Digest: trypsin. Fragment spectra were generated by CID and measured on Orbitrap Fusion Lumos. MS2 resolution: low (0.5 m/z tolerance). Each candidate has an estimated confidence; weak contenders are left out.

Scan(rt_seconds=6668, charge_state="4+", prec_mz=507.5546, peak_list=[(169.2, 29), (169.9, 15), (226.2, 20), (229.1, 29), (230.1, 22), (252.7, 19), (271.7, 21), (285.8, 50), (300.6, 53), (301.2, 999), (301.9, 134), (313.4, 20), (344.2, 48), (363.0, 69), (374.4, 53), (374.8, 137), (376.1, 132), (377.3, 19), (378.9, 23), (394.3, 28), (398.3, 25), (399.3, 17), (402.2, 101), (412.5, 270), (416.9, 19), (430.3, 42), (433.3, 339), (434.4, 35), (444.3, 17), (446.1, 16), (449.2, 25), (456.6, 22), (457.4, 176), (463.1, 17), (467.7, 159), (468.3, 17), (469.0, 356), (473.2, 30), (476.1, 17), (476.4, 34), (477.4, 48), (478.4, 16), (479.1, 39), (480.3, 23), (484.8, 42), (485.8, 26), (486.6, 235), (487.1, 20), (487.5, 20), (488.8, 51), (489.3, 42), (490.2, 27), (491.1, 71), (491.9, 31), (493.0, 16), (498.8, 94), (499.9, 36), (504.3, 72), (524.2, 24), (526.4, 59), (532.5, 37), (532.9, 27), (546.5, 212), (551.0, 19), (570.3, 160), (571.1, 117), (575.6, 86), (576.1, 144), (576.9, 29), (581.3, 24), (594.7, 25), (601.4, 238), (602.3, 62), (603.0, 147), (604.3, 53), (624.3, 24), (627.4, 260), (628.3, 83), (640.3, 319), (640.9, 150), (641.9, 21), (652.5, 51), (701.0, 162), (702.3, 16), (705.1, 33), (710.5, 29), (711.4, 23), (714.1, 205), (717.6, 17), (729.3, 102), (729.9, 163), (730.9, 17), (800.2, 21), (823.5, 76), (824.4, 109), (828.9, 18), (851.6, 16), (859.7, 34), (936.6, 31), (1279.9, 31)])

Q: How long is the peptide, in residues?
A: 15 residues.

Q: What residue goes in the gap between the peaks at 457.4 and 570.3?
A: The residue matching the gap of 112.9 is leucine or isoleucine (L/I), residue mass 113.1.

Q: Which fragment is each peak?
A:
- y2 +GK[TMT6plex], 433.3
- y3 +A, 504.3
- y4 +P, 601.4
- y4++, 301.2
- y5++ +F, 374.8
- y7++ +VE, 488.8
- y8++ +D, 546.5
- y9++ +L, 603.0
- y10++ +V, 652.5
- y11++ +P, 701.0
- y12++ +G, 729.3
- b2 +[TMT6plex]-QV, 457.4
- b3 +I, 570.3
- b4 +G, 627.4
- b6 +PV, 823.5
- b6++, 412.5
- b7 +L, 936.6
- b7++, 469.0
- b8++ +D, 526.4
- b9++ +V, 576.1
- b10++ +E, 640.3
- b11++ +F, 714.1
- y2 M+1, 434.4
- y4 M+1, 602.3
- b4 M+1, 628.3

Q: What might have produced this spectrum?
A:
  [TMT6plex]-QVIGPVLDVEFPAGK[TMT6plex], probability 0.99